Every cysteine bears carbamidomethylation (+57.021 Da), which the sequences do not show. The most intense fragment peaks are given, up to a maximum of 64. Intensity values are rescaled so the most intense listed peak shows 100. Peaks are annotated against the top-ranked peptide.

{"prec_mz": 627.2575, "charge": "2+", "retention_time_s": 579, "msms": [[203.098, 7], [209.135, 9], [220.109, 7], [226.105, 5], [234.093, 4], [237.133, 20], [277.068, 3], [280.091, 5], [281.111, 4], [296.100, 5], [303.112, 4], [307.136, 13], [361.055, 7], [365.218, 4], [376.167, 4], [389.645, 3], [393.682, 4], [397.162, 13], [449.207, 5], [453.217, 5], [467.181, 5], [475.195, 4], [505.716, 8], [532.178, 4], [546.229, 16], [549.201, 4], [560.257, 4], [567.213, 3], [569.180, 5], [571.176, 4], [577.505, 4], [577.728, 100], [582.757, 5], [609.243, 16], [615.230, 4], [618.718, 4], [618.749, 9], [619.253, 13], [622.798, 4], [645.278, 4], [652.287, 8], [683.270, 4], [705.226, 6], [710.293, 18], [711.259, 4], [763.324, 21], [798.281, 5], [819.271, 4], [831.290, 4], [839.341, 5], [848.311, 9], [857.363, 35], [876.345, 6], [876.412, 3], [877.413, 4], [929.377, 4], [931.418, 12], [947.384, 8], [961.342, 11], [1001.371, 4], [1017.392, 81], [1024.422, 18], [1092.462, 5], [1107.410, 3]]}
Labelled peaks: y5+ at 609.243, y6+ +T at 710.293, y7+ +F at 857.363, y8+ +C at 1017.392, y9++ +H at 577.728, b2+ +VH at 237.133, b3+ +C at 397.162, b5+ +FT at 645.278, b7+ +CA at 876.345, b8+ +A at 947.384, b9+ +C at 1107.410, y7-H2O+ at 839.341, b8-H2O+ at 929.377, precursor-NH3++ at 618.749, internal CAA at 303.112, internal CFTC at 569.180, precursor-NH3++ 13C at 619.253
Matches:
* VHCFTCAACK 0.99
Mods: only the fixed ones
Elemental formula: C51H80N16O15S3
Theoretical neutral mass: 1252.5151 Da
Bond coverage: 8 of 9
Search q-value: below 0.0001
Source protein: PDZ and LIM domain protein 7 (PDLIM7, Q9NR12)
Location: 362-371
Taxon: Homo sapiens
Neutral mass: 1252.500 Da
Termini: one end was not made by the enzyme

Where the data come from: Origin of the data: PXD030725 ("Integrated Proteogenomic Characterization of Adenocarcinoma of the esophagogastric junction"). Species: Homo sapiens. Sample details: material: esophagogastric junction tissue. Digestion enzyme: trypsin. Note that the instrument was autoflex.